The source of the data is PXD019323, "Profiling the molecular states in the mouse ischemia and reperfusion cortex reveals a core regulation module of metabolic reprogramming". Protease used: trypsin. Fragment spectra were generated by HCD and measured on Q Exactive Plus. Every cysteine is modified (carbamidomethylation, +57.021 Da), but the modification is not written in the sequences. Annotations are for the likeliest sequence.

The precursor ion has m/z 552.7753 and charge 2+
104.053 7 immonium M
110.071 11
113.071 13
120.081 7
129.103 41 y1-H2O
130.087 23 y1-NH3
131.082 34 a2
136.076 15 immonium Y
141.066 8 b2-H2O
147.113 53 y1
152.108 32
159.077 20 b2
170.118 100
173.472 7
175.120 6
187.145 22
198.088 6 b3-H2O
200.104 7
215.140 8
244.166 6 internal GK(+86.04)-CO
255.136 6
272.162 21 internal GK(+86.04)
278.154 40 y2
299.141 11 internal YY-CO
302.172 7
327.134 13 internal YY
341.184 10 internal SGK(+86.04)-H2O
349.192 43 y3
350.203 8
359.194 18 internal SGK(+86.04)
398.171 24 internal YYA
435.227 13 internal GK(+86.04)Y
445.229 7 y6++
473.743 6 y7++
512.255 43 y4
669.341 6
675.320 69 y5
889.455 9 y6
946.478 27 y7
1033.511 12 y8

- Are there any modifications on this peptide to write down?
  Yes. What should be reported: hydroxyisobutyrylation on K4.

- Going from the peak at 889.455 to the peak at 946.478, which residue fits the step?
  The residue matching the gap of 57.023 is glycine (G), residue mass 57.021.

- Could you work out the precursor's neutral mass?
  Result 1103.536 Da; calc: (m/z − 1.00728) × 2.

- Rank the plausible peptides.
    ASGK(+86.04)YYAMK | very likely